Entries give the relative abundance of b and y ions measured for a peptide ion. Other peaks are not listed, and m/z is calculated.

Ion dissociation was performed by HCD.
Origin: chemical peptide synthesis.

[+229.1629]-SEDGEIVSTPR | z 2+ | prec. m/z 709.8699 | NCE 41
m=175.119 h=170 [y1]; m=272.172 h=270 [y2]; m=317.202 h=120 [b1]; m=373.219 h=50 [y3]; m=446.245 h=120 [b2]
m=460.251 h=70 [y4]; m=559.320 h=60 [y5]; m=561.272 h=420 [b3]; m=618.293 h=130 [b4]; m=672.404 h=150 [y6]
m=747.336 h=1000 [b5]; m=801.446 h=20 [y7]; m=858.468 h=460 [y8]; m=860.420 h=460 [b6]; m=959.488 h=140 [b7]
m=973.495 h=80 [y9]; m=1046.520 h=60 [b8]; m=1102.537 h=40 [y10]; m=1147.568 h=20 [b9]

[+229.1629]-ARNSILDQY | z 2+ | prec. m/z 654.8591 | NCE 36
m=182.081 h=40 [y1]; m=301.207 h=10 [b1]; m=310.140 h=10 [y2]; m=329.695 h=70 [b4++]; m=386.237 h=60 [b5++]
m=442.779 h=70 [b6++]; m=457.308 h=10 [b2]; m=500.293 h=1000 [b7++]; m=564.322 h=110 [b8++]; m=658.383 h=30 [b4]
m=771.467 h=60 [b5]; m=884.552 h=40 [b6]; m=999.578 h=110 [b7]

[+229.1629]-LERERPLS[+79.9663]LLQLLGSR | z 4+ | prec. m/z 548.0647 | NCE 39
m=175.119 h=220 [y1]; m=216.632 h=70 [y4++]; m=262.151 h=60 [y2]; m=273.174 h=20 [y5++]; m=305.185 h=30 [b5+++]
m=314.703 h=60 [b3++]; m=319.172 h=830 [y3]; m=337.203 h=30 [y6++]; m=337.536 h=30 [b6+++]; m=343.254 h=30 [b1]
m=375.231 h=170 [b7+++]; m=379.224 h=40 [b4++]; m=432.257 h=1000 [y4]; m=457.274 h=110 [b5++]; m=468.592 h=10 [b9+++]
m=472.297 h=60 [b2]; m=505.801 h=30 [b6++]; m=506.287 h=60 [b10+++]; m=545.341 h=720 [y5]; m=548.973 h=80 [b11+++]
m=562.343 h=60 [b7++]; m=673.399 h=370 [y6]; m=758.926 h=30 [b10++]; m=786.483 h=100 [y7]; m=822.955 h=30 [b11++]
m=899.567 h=50 [y8]

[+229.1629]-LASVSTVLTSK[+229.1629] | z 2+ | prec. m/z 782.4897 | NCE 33
m=343.254 h=940 [b1]; m=376.276 h=410 [y1]; m=414.291 h=810 [b2]; m=463.308 h=670 [y2]; m=501.323 h=700 [b3]
m=564.355 h=770 [y3]; m=600.392 h=650 [b4]; m=677.440 h=1000 [y4]; m=687.424 h=460 [b5]; m=776.508 h=420 [y5]
m=788.472 h=480 [b6]; m=877.556 h=310 [y6]; m=887.540 h=520 [b7]; m=964.588 h=890 [y7]; m=1000.624 h=490 [b8]
m=1063.656 h=260 [y8]; m=1101.672 h=220 [b9]; m=1150.688 h=470 [y9]; m=1221.725 h=490 [y10]

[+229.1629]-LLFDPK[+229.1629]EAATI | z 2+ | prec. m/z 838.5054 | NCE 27
m=233.150 h=10 [y2]; m=343.254 h=230 [b1]; m=456.338 h=190 [b2]; m=586.876 h=60 [b6++]; m=603.407 h=100 [b3]
m=651.397 h=170 [b7++]; m=667.382 h=10 [y10++]; m=686.916 h=200 [b8++]; m=718.434 h=1000 [b4]; m=722.434 h=400 [b9++]
m=772.958 h=370 [b10++]; m=958.577 h=640 [y7]; m=1073.604 h=50 [y8]; m=1220.672 h=60 [y9]; m=1333.756 h=60 [y10]

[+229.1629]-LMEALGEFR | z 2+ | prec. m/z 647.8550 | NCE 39
m=175.119 h=420 [y1]; m=322.187 h=1000 [y2]; m=343.254 h=360 [b1]; m=451.230 h=20 [y3]; m=474.295 h=170 [b2]
m=508.251 h=80 [y4]; m=603.337 h=400 [b3]; m=621.336 h=60 [y5]; m=674.374 h=520 [b4]; m=692.373 h=250 [y6]
m=787.459 h=230 [b5]; m=821.415 h=130 [y7]; m=844.480 h=300 [b6]; m=952.456 h=310 [y8]; m=973.523 h=420 [b7]

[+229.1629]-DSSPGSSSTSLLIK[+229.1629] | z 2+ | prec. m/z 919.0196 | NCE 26
m=345.197 h=440 [b1]; m=376.276 h=1000 [y1]; m=432.229 h=250 [b2]; m=489.360 h=450 [y2]; m=519.261 h=990 [b3]
m=602.444 h=320 [y3]; m=616.314 h=20 [b4]; m=659.893 h=210 [y11++]; m=673.335 h=70 [b5]; m=703.409 h=40 [y12++]
m=715.528 h=100 [y4]; m=760.367 h=130 [b6]; m=802.560 h=150 [y5]; m=847.399 h=100 [b7]; m=903.608 h=90 [y6]
m=934.432 h=80 [b8]; m=990.640 h=110 [y7]; m=1035.479 h=90 [b9]; m=1077.672 h=130 [y8]; m=1122.511 h=120 [b10]
m=1164.704 h=60 [y9]; m=1221.725 h=70 [y10]; m=1235.595 h=250 [b11]; m=1318.778 h=770 [y11]; m=1348.679 h=390 [b12]
m=1405.810 h=130 [y12]; m=1461.763 h=420 [b13]; m=1492.842 h=230 [y13]

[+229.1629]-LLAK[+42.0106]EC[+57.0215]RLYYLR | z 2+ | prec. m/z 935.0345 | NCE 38
m=175.119 h=910 [y1]; m=288.203 h=60 [y2]; m=343.254 h=1000 [b1]; m=451.266 h=90 [y3]; m=456.338 h=450 [b2]
m=522.276 h=40 [y7++]; m=527.375 h=280 [b3]; m=571.831 h=110 [b7++]; m=614.330 h=40 [y4]; m=628.373 h=50 [b8++]
m=697.481 h=260 [b4]; m=709.905 h=100 [b9++]; m=727.414 h=140 [y5]; m=791.437 h=140 [b10++]; m=826.524 h=270 [b5]
m=847.979 h=120 [b11++]; m=986.554 h=60 [b6]; m=1043.546 h=60 [y7]; m=1694.950 h=100 [b11]

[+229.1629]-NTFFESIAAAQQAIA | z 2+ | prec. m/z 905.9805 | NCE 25
m=402.235 h=167 [y4]; m=530.293 h=111 [y5]; m=592.329 h=111 [b3]; m=739.398 h=111 [b4]; m=868.440 h=278 [b5]
m=955.472 h=278 [b6]; m=1068.556 h=666 [b7]; m=1139.593 h=722 [b8]; m=1210.631 h=833 [b9]; m=1281.668 h=1000 [b10]
m=1409.726 h=333 [b11]

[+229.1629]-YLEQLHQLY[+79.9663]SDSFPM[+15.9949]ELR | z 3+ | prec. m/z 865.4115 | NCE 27
m=175.119 h=100 [y1]; m=288.203 h=180 [y2]; m=393.234 h=50 [b1]; m=417.246 h=50 [y3]; m=506.318 h=50 [b2]
m=507.285 h=420 [b6++]; m=564.281 h=40 [y4]; m=571.314 h=1000 [b7++]; m=627.856 h=550 [b8++]; m=635.360 h=80 [b3]
m=661.334 h=350 [y5]; m=749.371 h=490 [b9++]; m=763.419 h=220 [b4]; m=791.336 h=110 [y12++]; m=792.887 h=110 [b10++]
m=808.402 h=90 [y6]; m=850.400 h=480 [b11++]; m=876.503 h=460 [b5]; m=893.916 h=130 [b12++]; m=895.434 h=260 [y7]
m=967.450 h=130 [b13++]; m=1010.461 h=70 [y8]; m=1013.562 h=160 [b6]; m=1097.493 h=180 [y9]; m=1154.016 h=70 [b16++]
m=1340.523 h=170 [y10]; m=1453.607 h=120 [y11]